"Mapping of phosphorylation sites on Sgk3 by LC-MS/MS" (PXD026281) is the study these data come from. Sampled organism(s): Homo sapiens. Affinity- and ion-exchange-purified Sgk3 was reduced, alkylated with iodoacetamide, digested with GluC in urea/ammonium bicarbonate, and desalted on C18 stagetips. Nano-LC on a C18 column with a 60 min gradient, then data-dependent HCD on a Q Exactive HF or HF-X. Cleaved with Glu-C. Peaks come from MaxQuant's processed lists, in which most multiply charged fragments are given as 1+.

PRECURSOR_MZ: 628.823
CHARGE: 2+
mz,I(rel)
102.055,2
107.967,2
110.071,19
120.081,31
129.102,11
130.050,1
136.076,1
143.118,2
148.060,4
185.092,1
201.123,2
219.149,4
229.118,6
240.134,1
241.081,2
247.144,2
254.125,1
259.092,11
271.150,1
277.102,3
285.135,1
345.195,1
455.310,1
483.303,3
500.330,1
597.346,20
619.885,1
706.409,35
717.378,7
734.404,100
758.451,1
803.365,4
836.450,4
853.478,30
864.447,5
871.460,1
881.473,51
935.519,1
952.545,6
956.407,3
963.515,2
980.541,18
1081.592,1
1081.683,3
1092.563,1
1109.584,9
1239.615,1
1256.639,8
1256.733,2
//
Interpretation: NRLVNHFVEE [very strong, 99%]
PTMs: none
Molecular formula: C55H85N17O17
Theoretical neutral mass: 1255.6309 Da
Matched intensity: 89%
Bond coverage: 7 of 9
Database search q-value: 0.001
Protein's organism: Homo sapiens
Measured neutral mass: 1255.631 Da
Specificity: one end was not made by the enzyme
Order not shown by the fragments: N1-R2, L3-V4
Explained peaks: y1 148.06, y2 277.10, b2 271.15, b4 483.30, b5 597.35, b6 734.40, b7 881.47, b8 980.54, b9 1109.58, y1-H2O 130.05, y2-H2O 259.09, b2-NH3 254.13, b6-NH3 717.38, b7-NH3 864.45, b8-NH3 963.52, b9-NH3 1092.56, a4 455.31, a6 706.41, a7 853.48, a8 952.55, a9 1081.59, precursor 1256.64, VE-CO internal 201.12, FV-CO internal 219.15, VE internal 229.12, FV internal 247.14, HF internal 285.14, Imm-E 102.06, Imm-H 110.07, Imm-F 120.08